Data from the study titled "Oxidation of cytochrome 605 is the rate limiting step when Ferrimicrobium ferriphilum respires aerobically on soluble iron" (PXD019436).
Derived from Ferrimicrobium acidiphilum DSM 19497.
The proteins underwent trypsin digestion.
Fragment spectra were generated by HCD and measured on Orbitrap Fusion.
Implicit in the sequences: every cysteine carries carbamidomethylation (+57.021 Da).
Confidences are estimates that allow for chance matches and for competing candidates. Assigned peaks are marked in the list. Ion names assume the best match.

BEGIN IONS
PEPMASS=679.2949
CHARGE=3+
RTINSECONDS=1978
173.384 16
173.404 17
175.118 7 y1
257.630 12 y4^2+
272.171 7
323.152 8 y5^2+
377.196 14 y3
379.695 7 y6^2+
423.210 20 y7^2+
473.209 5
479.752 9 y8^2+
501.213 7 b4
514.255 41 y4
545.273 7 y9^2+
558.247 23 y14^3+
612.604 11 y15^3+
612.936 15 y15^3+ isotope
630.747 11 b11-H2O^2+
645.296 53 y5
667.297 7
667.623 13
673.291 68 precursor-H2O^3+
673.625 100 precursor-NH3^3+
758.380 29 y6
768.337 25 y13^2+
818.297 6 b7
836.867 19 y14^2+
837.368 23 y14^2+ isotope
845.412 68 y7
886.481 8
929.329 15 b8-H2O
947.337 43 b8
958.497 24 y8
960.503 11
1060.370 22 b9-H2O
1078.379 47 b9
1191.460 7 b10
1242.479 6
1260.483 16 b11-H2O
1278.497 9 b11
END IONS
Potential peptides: {"EAYHSDDEMLSLMHAMR": "99%"}
Calculated monoisotopic mass: 2034.8598 Da
Mass error: +1.5 ppm
Matched intensity: 89%
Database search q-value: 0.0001
Source protein: fructose-bisphosphate aldolase (fda1, A0A0D8FXD3)
Residues: 38-54
Species: Ferrimicrobium acidiphilum